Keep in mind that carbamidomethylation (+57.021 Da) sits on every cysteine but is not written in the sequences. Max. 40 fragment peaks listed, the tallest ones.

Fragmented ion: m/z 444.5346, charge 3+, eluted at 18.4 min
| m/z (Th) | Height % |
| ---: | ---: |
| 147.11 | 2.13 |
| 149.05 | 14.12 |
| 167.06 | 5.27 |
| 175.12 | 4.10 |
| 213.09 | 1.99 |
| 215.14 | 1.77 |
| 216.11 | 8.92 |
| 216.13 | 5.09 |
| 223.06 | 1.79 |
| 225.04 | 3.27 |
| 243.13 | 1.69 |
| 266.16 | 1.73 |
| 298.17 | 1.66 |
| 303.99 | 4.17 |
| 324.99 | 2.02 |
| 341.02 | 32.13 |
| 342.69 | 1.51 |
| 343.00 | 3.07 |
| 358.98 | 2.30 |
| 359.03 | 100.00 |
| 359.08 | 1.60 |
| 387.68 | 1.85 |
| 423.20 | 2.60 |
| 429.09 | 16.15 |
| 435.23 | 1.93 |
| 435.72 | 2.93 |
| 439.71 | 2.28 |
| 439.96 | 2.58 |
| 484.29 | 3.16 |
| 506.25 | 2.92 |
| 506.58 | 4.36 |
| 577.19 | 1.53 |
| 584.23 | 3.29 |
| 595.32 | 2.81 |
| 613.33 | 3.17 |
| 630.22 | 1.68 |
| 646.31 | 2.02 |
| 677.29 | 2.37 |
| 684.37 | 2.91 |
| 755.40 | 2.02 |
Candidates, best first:
* M(ox)EDGQAAESLHK, probability 0.90
Modifications: oxidation on M1; Mass error: -0.3 ppm; Bonds covered: 5 of 11; Species: Bos taurus; Measured neutral mass: 1330.582 Da; Residues the ladder does not order: M1-Q5, S9-H11
Fragment ions: y1 (147.11), b2-CH4SO (213.09), y2-H2O (266.16), y5-H2O(2+) (298.17), y6(2+) (342.69), p-CH4SO(3+) (423.20), y4 (484.29), b5 (577.19), b11-H2O(2+) (584.23), y5-H2O (595.32), y5 (613.33), b6-H2O (630.22), y6 (684.37), y7 (755.40)

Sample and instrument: This sample is of Bos taurus origin. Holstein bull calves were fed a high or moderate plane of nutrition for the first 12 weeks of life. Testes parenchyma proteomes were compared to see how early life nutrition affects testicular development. Conditions of this sample: material: testes parenchyma. For digestion, trypsin was used. Mass spectrometer: Q Exactive. Fragmentation method: HCD.